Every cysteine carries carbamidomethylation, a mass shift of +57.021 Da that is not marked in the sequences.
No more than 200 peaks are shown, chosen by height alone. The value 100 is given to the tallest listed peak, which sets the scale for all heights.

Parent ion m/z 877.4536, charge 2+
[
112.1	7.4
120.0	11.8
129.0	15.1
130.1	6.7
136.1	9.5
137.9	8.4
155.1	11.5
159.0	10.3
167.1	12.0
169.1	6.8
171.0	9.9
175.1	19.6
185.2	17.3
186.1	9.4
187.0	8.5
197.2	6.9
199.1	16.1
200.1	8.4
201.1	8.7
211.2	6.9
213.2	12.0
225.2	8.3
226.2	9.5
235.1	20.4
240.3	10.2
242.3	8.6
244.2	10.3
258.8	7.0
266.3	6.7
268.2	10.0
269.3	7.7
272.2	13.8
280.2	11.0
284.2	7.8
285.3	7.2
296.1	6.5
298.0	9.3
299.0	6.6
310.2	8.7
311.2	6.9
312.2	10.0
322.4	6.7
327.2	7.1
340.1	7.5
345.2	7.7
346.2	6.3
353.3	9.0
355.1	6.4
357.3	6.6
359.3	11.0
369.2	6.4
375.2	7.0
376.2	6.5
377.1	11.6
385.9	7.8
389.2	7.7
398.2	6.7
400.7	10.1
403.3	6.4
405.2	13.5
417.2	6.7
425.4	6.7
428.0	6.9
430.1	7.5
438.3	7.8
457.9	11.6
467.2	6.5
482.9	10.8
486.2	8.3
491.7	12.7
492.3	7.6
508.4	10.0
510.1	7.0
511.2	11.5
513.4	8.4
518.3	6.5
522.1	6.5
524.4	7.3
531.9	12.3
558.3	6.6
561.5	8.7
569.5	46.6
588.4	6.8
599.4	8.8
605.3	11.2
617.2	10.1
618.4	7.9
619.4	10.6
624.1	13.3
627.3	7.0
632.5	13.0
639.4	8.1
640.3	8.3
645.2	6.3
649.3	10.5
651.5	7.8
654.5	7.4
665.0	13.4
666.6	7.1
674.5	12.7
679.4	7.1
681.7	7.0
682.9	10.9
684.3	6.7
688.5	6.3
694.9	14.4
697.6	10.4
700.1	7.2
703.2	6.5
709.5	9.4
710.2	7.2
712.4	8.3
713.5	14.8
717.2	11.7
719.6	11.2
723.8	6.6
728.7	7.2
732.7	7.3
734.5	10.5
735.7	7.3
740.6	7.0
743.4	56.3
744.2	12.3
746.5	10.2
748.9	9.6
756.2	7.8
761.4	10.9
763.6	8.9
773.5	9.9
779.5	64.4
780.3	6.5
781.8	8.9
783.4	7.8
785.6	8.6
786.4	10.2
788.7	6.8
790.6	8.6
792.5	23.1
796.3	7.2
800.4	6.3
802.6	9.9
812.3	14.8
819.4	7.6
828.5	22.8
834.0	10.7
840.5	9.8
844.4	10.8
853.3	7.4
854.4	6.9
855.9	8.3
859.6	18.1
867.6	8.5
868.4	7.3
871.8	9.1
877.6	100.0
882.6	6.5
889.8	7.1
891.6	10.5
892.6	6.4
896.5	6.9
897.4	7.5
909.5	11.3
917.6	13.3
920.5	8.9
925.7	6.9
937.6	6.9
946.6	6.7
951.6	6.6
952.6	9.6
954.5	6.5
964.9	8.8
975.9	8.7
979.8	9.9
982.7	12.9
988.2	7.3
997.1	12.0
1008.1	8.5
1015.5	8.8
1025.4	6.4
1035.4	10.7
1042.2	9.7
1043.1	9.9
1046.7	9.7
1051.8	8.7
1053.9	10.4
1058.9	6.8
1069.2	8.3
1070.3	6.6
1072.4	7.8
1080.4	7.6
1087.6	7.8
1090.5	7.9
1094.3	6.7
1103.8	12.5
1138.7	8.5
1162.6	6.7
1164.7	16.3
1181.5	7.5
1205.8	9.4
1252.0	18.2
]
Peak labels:
ion	m/z
b2	171.0
y1	175.1
b3	268.2
y3	359.3
b4	405.2
b5	492.3
y5	569.5
b6	605.3
y6	684.3
y14-H3PO4++	743.4
y14++	792.5
y7	812.3
precursor-H3PO4++	828.5
b9-H3PO4	844.4
b11-H3PO4	1087.6
y11-H3PO4	1164.7
Peptide: GIPHSLS[+79.9663]GLQDPIIAR 95%
Formula: C74H125N22O25P
Calculated mass: 1752.8924 Da
Mass error: +0.1 ppm
Backbone bonds with an ion: 10 of 15
Species: Homo sapiens
Observed mass: 1752.893 Da

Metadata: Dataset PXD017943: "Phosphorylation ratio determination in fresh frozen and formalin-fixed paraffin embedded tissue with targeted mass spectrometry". Sample: Homo sapiens. Recorded for this sample: material: formalin-fixed paraffin-embedded brain tissue; clinical group: glioblastoma multiforme. Acquired on Orbitrap Fusion Lumos. Fragment tolerance: 0.5 m/z.